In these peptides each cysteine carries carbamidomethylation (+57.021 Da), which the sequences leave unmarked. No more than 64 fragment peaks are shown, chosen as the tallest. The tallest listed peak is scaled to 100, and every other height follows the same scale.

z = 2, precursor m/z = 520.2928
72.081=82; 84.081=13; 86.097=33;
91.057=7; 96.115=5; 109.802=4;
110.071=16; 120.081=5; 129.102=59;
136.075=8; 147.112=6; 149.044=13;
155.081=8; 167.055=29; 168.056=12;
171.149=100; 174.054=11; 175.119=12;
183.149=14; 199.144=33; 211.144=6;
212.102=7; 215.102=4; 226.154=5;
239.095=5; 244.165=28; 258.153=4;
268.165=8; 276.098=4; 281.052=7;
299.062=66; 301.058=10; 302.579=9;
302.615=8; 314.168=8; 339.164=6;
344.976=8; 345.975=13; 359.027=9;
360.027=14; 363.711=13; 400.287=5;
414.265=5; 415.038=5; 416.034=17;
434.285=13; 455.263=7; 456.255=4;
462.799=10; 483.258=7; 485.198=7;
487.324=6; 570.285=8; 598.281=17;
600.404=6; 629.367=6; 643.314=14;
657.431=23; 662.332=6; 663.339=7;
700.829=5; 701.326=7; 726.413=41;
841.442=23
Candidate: VVDPNTGLPK
Posterior probability: 99%
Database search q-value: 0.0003 | Taxon: Aspergillus brasiliensis | Measured neutral mass: 1038.571 Da
Peak assignments: {"a2": 171.149, "imm(V)": 72.081, "y1-18": 129.102, "y7": 726.413, "b2": 199.144, "imm(L/I)": 86.097, "y2": 244.165, "y8": 841.442, "imm(K-17)": 84.081, "y7^2+": 363.711, "int GLP": 268.165, "b3": 314.168, "int PNTGL": 483.258, "y6": 629.367, "y1": 147.112, "y2-18": 226.154, "y4": 414.265}

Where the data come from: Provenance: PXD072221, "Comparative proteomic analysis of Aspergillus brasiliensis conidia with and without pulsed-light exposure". The sample was obtained from Aspergillus brasiliensis CBS 101740. Sample conditions: strain: CBS 101740; material: conidia; treatment: untreated control; dose: 0 J/cm2. Cleavage enzyme: trypsin. For these measurements the instrument was Q Exactive HF.